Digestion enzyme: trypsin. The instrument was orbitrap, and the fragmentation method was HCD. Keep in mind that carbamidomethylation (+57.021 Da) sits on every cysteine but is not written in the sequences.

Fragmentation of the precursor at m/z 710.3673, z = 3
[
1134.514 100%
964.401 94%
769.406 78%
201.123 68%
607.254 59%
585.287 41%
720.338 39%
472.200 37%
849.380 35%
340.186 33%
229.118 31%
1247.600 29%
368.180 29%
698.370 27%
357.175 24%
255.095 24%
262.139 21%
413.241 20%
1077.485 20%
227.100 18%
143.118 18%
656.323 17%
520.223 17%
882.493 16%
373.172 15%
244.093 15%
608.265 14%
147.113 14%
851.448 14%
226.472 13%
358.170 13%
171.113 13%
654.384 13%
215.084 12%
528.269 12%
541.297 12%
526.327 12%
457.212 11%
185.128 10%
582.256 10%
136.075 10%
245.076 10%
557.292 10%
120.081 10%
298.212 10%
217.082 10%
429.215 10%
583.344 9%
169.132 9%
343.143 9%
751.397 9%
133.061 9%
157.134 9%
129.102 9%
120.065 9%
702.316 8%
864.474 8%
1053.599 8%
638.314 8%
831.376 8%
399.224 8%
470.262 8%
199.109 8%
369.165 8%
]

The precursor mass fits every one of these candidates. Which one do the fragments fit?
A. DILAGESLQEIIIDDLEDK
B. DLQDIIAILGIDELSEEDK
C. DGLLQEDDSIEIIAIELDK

Answer: B (DLQDIIAILGIDELSEEDK).

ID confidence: firm, 99%
Fragment matches:
y1	147.113
y2	262.139
y4	520.223
y5	607.254
y6	720.338
y7	849.380
y8	964.401
y9	1077.485
y10	1134.514
y11	1247.600
b2	229.118
b3	357.175
b4	472.200
b5	585.287
b6	698.370
b7	769.406
b8	882.493
y1-H2O	129.102
y3-H2O	373.172
y7-H2O	831.376
b7-H2O	751.397
b8-H2O	864.474
a2	201.123
a5	557.292
internal LG-CO	143.118
internal IA-CO	157.134
internal LG	171.113
internal IA	185.128
internal SE	217.082
internal QD	244.093
internal DE	245.076
internal IIA	298.212
internal LGID	399.224
internal DIIA	413.241
internal LQDI	470.262